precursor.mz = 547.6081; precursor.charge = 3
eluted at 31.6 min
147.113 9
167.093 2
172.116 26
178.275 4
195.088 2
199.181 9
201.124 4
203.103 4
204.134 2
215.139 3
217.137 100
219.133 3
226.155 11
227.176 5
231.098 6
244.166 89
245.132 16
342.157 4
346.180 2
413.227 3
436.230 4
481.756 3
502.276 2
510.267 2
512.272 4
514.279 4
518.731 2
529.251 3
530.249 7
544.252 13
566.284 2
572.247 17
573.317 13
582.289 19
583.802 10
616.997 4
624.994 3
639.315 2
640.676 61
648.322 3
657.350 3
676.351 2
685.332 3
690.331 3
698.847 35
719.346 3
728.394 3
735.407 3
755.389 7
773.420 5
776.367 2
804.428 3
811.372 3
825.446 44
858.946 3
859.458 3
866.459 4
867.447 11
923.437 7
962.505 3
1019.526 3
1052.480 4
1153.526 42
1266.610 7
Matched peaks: 147.113 y_1, 167.093 internal-GH-CO, 195.088 internal-GH, 203.103 internal-TE-CO, 215.139 internal-IT, 217.137 a_2, 226.155 y_2-H2O, 231.098 internal-TE, 244.166 y_2, 245.132 b_2, 342.157 internal-FGH, 346.180 b_3, 413.227 y_8^2, 481.756 y_9^2, 510.267 y_10^2, 582.289 internal-PAAIND, 583.802 y_11^2, 639.315 y_12-H2O^2, 648.322 y_12^2, 690.331 b_13-H2O^2, 698.847 y_13^2, 728.394 y_7, 755.389 y_14^2, 825.446 y_8, 962.505 y_9, 1019.526 y_10
Assignment: MITEFGHPAAINDPK
P(correct): 99%
Molecular formula: C73H113N19O22S; Mass error: -0.2 ppm; Explained intensity: 56%; Cleavages seen: 10 of 14; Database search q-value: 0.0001; Observed mass: 1639.802 Da; Order not shown by the fragments: A9-D13

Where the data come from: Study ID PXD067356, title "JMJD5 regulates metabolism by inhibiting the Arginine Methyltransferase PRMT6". Organisms in this study: Homo sapiens and Mus musculus. The study asks how the dioxygenase JMJD5 acts on its targets and identifies arginine hydroxylation of ISY1, which then inhibits PRMT6. These runs analyse ISY1 in the presence of wild-type or catalytically dead JMJD5, in triplicate, presumably to detect the JMJD5-dependent hydroxylation. Sample details: genotype: JMJD5 wild type. Peptides were generated by digestion with trypsin. The fragmentation method was HCD, and the measurements were made on Orbitrap Fusion Lumos.